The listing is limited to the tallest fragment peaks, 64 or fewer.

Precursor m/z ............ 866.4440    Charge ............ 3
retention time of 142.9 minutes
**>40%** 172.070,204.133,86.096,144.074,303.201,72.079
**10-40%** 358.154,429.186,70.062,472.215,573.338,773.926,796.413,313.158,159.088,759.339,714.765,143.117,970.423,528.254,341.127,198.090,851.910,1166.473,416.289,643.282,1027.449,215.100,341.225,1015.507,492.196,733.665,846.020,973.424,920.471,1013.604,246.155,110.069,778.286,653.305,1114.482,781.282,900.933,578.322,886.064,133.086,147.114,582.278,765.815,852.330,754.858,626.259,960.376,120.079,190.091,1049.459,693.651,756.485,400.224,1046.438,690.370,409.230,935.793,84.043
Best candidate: (+43.01)-QWAVDVLDEENELQEIVQLVGK
Chance of being right: 90%
Mods: carbamylation on the N-terminus; Formula: C114H181N29O40; Calculated monoisotopic mass: 2596.3021 Da; Mass error: +3.1 ppm; Share of listed intensity explained: 45%; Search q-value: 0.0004; Taxon: Haloferax mediterranei
Interpreted peaks:
ion	m/z
immonium V	72.08
immonium E-H2O	84.04
immonium L/I	86.10
a1	144.07
y1	147.11
b1	172.07
y2	204.13
VD internal	215.10
y3	303.20
b2-NH3	341.13
b2	358.15
y4	416.29
b3	429.19
WAVD internal	472.22
b4	528.25
b5-NH3	626.26
b5	643.28
y7	756.49
y9	1013.60

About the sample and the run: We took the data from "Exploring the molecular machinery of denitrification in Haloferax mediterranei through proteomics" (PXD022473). Material from Haloferax mediterranei ATCC 33500 was analysed. Sample conditions: strain: R-4 (ATCC 33500); material: membrane fraction (detergent micelles); genotype: wild type; treatment: anaerobic with 50 mM nitrate (denitrifying); time: 6 days anaerobic incubation; medium: 20% salt water with 0.5% yeast extract; extract: Triton X-100 solubilised membrane proteins; method: reversed-phase peptide LC, positive ESI QTOF, Auto MS/MS. Digestion protease: trypsin. Fragmentation was carried out by CID.